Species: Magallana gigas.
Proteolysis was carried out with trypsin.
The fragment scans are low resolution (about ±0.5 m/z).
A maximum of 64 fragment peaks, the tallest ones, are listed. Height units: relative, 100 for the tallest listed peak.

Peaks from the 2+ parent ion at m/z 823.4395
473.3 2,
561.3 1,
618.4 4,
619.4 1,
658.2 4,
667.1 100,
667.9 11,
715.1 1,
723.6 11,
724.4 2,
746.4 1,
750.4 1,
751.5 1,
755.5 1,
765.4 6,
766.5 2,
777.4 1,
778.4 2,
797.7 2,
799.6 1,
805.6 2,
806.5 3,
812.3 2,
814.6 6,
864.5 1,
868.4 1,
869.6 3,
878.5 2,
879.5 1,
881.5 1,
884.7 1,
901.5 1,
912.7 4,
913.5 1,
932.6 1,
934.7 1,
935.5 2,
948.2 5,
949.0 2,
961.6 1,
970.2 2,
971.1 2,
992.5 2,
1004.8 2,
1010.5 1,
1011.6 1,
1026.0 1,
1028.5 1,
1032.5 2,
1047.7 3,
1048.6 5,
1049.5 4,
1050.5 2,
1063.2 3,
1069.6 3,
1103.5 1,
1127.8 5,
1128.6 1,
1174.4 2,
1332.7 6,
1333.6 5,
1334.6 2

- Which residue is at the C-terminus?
  That is arginine (R).

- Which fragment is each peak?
  y6: 618.4
y7: 765.4
y12: 1332.7
y12(2+): 667.1
y13(2+): 723.6
p-H2O(2+): 814.6
y6 isotope: 619.4
y7 isotope: 766.5
y12 isotope: 1333.6

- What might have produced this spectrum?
  1) LSIPWGNLFGGTEVR (0.99)